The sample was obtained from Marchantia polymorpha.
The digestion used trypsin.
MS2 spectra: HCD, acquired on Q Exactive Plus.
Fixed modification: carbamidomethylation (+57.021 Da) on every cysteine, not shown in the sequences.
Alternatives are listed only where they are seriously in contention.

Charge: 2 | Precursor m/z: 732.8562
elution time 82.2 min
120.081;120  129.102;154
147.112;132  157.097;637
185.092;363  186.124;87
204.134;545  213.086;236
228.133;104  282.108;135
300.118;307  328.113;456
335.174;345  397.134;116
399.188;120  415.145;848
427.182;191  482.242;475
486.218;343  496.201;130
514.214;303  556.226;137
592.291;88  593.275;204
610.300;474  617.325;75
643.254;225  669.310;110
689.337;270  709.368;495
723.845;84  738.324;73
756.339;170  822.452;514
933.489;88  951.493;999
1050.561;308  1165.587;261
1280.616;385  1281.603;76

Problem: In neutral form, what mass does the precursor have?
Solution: The neutral mass is 1463.698 Da, from (m/z − 1.00728) × 2.

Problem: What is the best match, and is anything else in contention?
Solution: SPDDVELVQFMGK (0.99)

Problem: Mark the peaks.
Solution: y1 +K (147.11), y2 +G (204.13), y3 +M (335.17), y4 +F (482.24), y5 +Q (610.30), y6 +V (709.37), y7 +L (822.45), y8 +E (951.49), y9 +V (1050.56), y10 +D (1165.59), y11 +D (1280.62), y12(2+) +P (689.34), b2 +SP (185.09), b3 +D (300.12), b4 +D (415.15), b5 +V (514.21), b6 +E (643.25), b7 +L (756.34), y1-H2O (129.10), y2-H2O (186.12), y5-NH3 (593.28), y8-H2O (933.49), b3-H2O (282.11), b4-H2O (397.13), b5-H2O (496.20), b7-H2O (738.32), a2 (157.10), a5 (486.22), parent-H2O(2+) (723.85), internal PD (213.09), internal VQ (228.13), internal PDD (328.11), internal PDDV (427.18), internal PDDVE (556.23), internal PDDVEL (669.31), Imm-F (120.08)

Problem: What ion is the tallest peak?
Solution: What appears at m/z 951.493 is y8, namely the last 8 residues (ELVQFMGK), charge 1+.

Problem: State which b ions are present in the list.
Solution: b2, b3, b4, b5, b6 and b7.